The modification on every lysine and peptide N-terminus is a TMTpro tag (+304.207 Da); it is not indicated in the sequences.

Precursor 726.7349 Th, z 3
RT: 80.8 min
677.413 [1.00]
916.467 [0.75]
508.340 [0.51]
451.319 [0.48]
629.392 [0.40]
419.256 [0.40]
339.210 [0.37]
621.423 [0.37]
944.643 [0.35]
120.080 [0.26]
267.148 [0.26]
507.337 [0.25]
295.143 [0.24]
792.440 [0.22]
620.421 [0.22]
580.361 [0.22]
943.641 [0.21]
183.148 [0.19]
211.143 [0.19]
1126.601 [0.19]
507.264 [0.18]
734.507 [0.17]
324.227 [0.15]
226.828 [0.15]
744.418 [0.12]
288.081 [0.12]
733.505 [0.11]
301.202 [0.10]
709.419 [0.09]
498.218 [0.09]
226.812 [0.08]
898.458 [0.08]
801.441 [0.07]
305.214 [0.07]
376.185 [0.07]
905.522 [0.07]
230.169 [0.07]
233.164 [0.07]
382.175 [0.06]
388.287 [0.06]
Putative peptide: NPIN[+0.9840]GDPIFLDPEK [99%]
Modified residues: deamidation on N4
Chemical formula: C87[13C]14H158N18[15N]4O30
Theoretical neutral mass: 2177.1865 Da
Precursor mass error: -1.7 ppm
Explained intensity: 59%
Bonds covered: 11 of 13
Peak annotations: y1 at 451.319 | y2 at 580.361 | y3 at 677.413 | y3++ at 339.210 | y4 at 792.440 | y5 at 905.522 | b1 at 419.256 | b3 at 629.392 | b4 at 744.418 | b5 at 801.441 | b6 at 916.467 | b8 at 1126.601 | b6-H2O at 898.458 | PI-CO internal at 183.148 | PI internal at 211.143 | N[+0.9840]GD internal at 288.081 | FLD internal at 376.185 | PIN[+0.9840]GD internal at 498.218 | F immonium at 120.080 | tag ion at 305.214

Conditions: Cleaved with trypsin. Spectrometer: Orbitrap Fusion Lumos.